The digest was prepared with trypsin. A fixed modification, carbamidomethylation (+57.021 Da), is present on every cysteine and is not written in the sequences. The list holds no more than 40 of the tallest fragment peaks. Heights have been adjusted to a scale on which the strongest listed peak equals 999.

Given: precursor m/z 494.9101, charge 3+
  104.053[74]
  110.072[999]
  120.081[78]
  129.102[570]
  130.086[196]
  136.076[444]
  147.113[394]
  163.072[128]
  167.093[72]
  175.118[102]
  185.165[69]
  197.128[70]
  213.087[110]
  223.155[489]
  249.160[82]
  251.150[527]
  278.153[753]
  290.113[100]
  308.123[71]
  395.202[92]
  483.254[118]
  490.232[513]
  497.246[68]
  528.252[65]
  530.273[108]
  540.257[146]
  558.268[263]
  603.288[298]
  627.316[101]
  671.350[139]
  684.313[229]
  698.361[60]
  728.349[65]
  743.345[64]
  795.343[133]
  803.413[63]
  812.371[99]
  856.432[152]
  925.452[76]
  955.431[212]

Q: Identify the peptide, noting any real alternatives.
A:
#1 HLGSYLQGHPDMK, 0.99

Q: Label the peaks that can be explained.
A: H immonium (110.072), y2 (278.153), y1-H2O (129.102), b2 (251.150), y4 (490.232), a2 (223.155), Y immonium (136.076), y1 (147.113), b11++ (603.288), b5 (558.268), y6 (684.313), y1-NH3 (130.086), b8 (856.432), b5-H2O (540.257), b6 (671.350), y7-NH3 (795.343), internal PD (213.087), a5 (530.273), internal GSY-H2O (290.113), y7 (812.371), b4 (395.202), y8 (925.452), M immonium (104.053), internal GSY (308.123), b9++ (497.246)

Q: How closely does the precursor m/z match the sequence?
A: Computed m/z 494.9101, giving 0.0 ppm error.

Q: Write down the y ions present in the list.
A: y1, y2, y4, y6, y7 and y8.

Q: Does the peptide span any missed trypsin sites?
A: Count: 0.